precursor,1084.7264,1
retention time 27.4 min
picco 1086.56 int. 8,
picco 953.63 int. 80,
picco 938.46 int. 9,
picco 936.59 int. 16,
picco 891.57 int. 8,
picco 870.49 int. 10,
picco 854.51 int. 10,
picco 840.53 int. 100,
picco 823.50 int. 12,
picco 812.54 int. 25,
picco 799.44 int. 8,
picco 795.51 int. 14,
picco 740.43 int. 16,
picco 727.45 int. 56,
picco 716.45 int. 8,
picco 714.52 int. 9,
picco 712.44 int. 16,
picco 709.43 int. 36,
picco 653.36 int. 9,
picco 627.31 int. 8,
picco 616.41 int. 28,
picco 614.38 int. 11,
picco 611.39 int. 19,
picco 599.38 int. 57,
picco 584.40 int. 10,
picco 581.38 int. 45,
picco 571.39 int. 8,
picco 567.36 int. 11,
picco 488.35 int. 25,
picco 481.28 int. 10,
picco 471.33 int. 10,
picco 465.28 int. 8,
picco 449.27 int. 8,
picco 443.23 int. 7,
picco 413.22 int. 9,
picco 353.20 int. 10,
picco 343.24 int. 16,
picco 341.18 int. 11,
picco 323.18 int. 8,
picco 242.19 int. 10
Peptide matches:
1) KLTKQQLIL | high, 99%
Modified residues: none
Chemical formula: C50H93N13O13
Theoretical neutral mass: 1083.7016 Da
Error: +16.2 ppm
Cleavages seen: 7 of 8
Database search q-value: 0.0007
From protein: 26S proteasome non-ATPase regulatory subunit 8 (PSMD8, P48556)
Location: 135-143
Species: Homo sapiens
Precursor neutral mass: 1083.719 Da
Assigned peaks: 242.19 [b2], 343.24 [b3], 471.33 [b4], 571.39 [a5], 581.38 [b5-H2O], 599.38 [b5], 614.38 [y5], 709.43 [b6-H2O], 727.45 [b6], 812.54 [a7], 823.50 [b7-NH3], 840.53 [b7], 936.59 [b8-NH3], 953.63 [b8]

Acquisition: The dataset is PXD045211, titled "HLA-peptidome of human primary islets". The sample analysed here came from Homo sapiens. Islets lysed by bead beating in IGEPAL buffer; HLA-I complexes immunoprecipitated with W6/32 beads, peptides acid-eluted, 5 kDa filtered, C18 cleaned; nanoElute Aurora C18 60 min gradient on timsTOF SCP, DDA-PASEF. Recorded for this sample: material: pancreatic islets; clinical group: non-diabetic donor; treatment: none (untreated); extract: HLA class I-bound peptides (W6/32 immunoprecipitation). Undigested sample; no protease applied. Run on timsTOF SCP.